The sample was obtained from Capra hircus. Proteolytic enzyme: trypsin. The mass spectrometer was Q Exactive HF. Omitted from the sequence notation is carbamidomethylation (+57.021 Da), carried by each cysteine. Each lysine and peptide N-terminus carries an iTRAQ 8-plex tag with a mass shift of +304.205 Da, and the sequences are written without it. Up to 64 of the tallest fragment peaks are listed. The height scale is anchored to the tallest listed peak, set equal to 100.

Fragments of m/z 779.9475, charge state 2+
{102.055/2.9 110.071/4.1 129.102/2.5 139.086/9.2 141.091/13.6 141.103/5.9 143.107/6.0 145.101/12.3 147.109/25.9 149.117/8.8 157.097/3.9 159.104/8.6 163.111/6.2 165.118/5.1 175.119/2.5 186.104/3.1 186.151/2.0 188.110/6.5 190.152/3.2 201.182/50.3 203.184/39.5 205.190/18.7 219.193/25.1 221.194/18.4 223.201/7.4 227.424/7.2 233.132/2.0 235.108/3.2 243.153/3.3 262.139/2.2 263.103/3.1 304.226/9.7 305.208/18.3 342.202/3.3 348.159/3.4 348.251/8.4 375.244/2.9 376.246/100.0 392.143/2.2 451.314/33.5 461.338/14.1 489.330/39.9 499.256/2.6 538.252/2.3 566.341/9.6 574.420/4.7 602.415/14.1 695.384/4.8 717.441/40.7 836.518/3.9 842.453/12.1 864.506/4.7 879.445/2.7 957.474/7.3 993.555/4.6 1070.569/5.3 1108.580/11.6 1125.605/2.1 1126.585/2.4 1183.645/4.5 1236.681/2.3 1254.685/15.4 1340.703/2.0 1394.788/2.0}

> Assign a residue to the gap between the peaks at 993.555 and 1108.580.
The step is 115.025; aspartate (D) has residue mass 115.027 and matches it.

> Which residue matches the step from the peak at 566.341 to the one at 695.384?
The match is glutamate (E): gap 129.043, residue mass 129.043.

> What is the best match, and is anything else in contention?
ALLDFEDK (confidence 0.99)

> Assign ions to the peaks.
imm. E (102.055), internal DF-CO (235.108), internal DF (263.103), intact tag (305.208), internal LLD (342.202), a1 (348.251), b1 (376.246), internal DFE (392.143), y1 (451.314), a2 (461.338), b2 (489.330), y2 (566.341), a3 (574.420), b3 (602.415), y3 (695.384), b4 (717.441), a5 (836.518), y4 (842.453), b5 (864.506), y5 (957.474), b6 (993.555), y6 (1070.569), b7 (1108.580), y7 (1183.645)

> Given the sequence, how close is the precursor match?
The calculated value is m/z 779.9505, and the resulting error is -3.8 ppm.

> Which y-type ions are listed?
y1, y2, y3, y4, y5, y6 and y7.